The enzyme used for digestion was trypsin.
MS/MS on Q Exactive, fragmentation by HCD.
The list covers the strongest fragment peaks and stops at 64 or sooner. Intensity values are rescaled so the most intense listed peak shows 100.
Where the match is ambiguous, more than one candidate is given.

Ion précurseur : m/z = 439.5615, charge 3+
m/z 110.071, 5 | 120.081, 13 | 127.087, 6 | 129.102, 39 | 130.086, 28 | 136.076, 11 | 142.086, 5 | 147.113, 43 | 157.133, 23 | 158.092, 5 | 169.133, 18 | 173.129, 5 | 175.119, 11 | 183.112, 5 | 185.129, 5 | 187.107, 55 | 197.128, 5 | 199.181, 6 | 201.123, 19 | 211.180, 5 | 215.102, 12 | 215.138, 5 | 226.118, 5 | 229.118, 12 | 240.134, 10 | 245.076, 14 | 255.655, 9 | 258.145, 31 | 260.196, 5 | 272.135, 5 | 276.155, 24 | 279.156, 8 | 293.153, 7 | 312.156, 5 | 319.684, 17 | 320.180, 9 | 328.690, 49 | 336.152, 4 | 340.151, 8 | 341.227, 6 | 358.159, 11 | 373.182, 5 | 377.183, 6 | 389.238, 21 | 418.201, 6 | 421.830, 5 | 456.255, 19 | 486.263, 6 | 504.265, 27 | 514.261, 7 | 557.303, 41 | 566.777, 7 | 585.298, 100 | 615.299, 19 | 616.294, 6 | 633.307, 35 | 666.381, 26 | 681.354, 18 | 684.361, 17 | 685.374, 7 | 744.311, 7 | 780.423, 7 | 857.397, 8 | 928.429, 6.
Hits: {"ALRDEVEDLEK": "99%"}
Modifications: none
Chemical formula: C55H93N15O22
Calculated mass: 1315.6620 Da
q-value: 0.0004
Specificity: one end was not made by the enzyme
Assignments: 147.113 is y1, 276.155 is y2, 389.238 is y3, 504.265 is y4, 633.307 is y5, 566.777 is y9^2, 185.129 is b2, 341.227 is b3, 456.255 is b4, 585.298 is b5, 293.153 is b5^2, 684.361 is b6, 928.429 is b8, 129.102 is y1-H2O, 130.086 is y1-NH3, 258.145 is y2-H2O, 615.299 is y5-H2O, 157.133 is a2, 557.303 is a5, 201.123 is int EV-CO, 229.118 is int EV, 245.076 is int DE, 272.135 is int RD, 340.151 is int EVE-H2O, 358.159 is int EVE, 514.261 is int LRDE